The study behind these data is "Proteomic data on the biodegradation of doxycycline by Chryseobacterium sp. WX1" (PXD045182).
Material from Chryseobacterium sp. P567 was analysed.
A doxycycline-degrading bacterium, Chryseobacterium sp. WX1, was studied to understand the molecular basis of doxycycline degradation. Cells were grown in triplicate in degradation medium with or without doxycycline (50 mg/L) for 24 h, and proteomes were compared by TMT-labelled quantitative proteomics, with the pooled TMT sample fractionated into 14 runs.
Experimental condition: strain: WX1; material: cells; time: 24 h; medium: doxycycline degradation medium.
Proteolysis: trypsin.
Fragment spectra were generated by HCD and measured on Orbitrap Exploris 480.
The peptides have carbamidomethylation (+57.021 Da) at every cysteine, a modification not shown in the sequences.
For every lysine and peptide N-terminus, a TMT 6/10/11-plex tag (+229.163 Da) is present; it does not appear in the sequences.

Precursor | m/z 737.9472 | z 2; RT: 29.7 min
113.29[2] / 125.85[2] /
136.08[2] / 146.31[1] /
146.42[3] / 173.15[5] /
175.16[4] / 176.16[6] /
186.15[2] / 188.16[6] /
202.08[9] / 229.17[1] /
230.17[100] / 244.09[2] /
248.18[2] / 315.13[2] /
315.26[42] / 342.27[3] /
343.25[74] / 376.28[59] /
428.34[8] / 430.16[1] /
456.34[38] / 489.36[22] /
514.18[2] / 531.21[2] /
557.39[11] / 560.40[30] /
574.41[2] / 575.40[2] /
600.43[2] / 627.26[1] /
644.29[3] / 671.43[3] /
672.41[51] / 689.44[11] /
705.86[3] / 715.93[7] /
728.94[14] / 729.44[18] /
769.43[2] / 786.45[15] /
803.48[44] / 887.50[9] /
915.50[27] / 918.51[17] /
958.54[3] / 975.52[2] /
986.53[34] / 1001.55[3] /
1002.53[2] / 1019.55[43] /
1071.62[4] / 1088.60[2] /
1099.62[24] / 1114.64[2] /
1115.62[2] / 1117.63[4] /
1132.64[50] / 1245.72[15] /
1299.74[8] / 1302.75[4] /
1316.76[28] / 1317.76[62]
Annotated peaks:
230.17 whole tag
343.25 b1
376.28 y1
672.41 b4
1132.64 y8
803.48 y5
1019.55 y7
315.26 a1
456.34 b2
986.53 b7
560.40 y3
915.50 b6
1099.62 b8
489.36 y2
729.44 prec-NH3^2+
918.51 y6
786.45 b5
728.94 prec-H2O^2+
557.39 b3
689.44 y4
887.50 a6
428.34 a2
1071.62 a8
671.43 y4-H2O
958.54 a7
1001.55 y7-H2O
315.13 int(NEA)
1115.62 y8-NH3
244.09 int(NE)
769.43 b5-NH3
1002.53 y7-NH3
430.16 int(DNEA)
Proposed peptide: IITDNEAIK
Reliability: 0.99
Modified residues: only the fixed ones
Calculated monoisotopic mass: 1473.8808 Da
Share of listed intensity explained: 79%
Bond coverage: 8 of 8
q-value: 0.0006
Source protein: Spore protein YkvP/CgeB glycosyl transferase-like domain-containing protein (EU348_01750, A0A411DHW5)
Position in protein: 264-272